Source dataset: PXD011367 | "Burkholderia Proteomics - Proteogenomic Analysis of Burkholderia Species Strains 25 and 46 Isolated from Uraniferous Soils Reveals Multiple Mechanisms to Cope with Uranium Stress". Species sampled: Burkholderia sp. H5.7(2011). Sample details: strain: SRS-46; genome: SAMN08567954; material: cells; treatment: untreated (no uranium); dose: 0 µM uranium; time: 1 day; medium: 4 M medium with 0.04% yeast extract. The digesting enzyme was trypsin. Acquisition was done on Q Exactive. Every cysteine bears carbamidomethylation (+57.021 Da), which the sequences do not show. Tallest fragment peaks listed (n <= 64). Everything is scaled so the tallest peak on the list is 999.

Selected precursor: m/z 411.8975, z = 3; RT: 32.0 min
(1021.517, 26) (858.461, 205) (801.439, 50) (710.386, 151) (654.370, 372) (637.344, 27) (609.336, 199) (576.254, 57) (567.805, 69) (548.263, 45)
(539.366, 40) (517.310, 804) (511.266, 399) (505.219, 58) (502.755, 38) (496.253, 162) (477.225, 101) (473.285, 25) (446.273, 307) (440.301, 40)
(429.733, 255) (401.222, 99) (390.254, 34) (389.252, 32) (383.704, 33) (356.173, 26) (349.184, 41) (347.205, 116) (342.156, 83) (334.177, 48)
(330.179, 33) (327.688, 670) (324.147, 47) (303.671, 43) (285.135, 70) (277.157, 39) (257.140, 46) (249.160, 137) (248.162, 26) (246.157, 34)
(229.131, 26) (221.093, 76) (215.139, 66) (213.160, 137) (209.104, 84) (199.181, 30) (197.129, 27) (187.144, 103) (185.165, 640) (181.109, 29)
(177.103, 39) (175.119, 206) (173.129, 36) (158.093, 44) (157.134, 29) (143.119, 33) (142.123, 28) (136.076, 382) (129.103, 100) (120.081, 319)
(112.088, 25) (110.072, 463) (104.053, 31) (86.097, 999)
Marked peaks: 86.097 is immonium L/I | 110.072 is immonium H | 112.088 is immonium R-NH3 | 120.081 is immonium F | 136.076 is immonium Y | 158.093 is y1-NH3 | 175.119 is y1 | 181.109 is HA-CO internal | 185.165 is a2 | 209.104 is HA internal | 213.160 is b2 | 221.093 is YG internal | 229.131 is y2-NH3 | 246.157 is y2 | 249.160 is LY-CO internal | 257.140 is FH-CO internal | 277.157 is LY internal | 285.135 is FH internal | 327.688 is y6^2+ | 330.179 is y3-NH3 | 334.177 is LYG internal | 342.156 is GFH internal | 347.205 is y3 | 356.173 is FHA internal | 401.222 is y7^2+ | 429.733 is y8^2+ | 446.273 is y4 | 502.755 is y9-NH3^2+ | 505.219 is YGFH internal | 511.266 is y9^2+ | 517.310 is y5 | 567.805 is y10^2+ | 637.344 is y6-NH3 | 654.370 is y6 | 801.439 is y7 | 858.461 is y8 | 1021.517 is y9
Best hit: VLYGFHAVTAR
Certainty: high
PTMs: none; Theoretical neutral mass: 1232.6666 Da; Precursor mass error: +3.3 ppm; Matched intensity: 82%; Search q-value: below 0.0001; Order taken from the database: none